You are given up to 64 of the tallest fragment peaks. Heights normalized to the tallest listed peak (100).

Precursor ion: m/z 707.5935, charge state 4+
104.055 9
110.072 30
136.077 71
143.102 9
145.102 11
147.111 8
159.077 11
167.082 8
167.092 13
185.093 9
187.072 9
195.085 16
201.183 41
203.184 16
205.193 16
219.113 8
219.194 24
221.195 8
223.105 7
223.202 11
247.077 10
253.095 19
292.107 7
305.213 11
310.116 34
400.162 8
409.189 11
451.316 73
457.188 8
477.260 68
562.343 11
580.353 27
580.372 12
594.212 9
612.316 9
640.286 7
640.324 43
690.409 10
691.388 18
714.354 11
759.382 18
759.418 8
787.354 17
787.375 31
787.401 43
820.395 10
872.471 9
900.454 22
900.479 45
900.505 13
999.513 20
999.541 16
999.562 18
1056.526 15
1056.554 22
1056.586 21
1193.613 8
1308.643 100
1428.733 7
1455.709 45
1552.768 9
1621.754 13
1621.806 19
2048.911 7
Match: [iTRAQ8plex]-GDYFLVGHDFPSYMDAQEK[iTRAQ8plex] (firm, 99%)
Share of listed intensity explained: 59% | Bonds covered: 14 of 18 | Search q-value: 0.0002
Assigned peaks:
m/z 104.06: imm M
m/z 110.07: imm H
m/z 136.08: imm Y
m/z 167.09: internal GH-CO
m/z 195.09: internal GH
m/z 305.21: intact tag
m/z 400.16: internal HDF
m/z 451.32: y1
m/z 477.26: b2
m/z 562.34: y2-H2O
m/z 580.35: y2
m/z 612.32: a3
m/z 640.32: b3
m/z 690.41: y3-H2O
m/z 691.39: y3-NH3
m/z 787.40: b4
m/z 820.40: b12^2
m/z 872.47: a5
m/z 900.48: b5
m/z 999.54: b6
m/z 1056.55: b7
m/z 1193.61: b8
m/z 1308.64: b9
m/z 1455.71: b10
m/z 1552.77: b11
m/z 1621.81: b12-H2O
m/z 2048.91: b15

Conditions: Sample species: Arachis hypogaea. Proteomic identification and quantitation of peanut shells under different treatment conditions. Samples were iTRAQ-labelled, pooled into two multiplexed sets, and each set was separated into high-pH reversed-phase fractions analysed by LC-MS/MS. Sample conditions: run type: fraction series; material: shell; extract: high-pH reversed-phase peptide fraction; itraq channels: mixed treatment conditions. Cleavage enzyme: trypsin. The peptides were measured on TripleTOF 5600.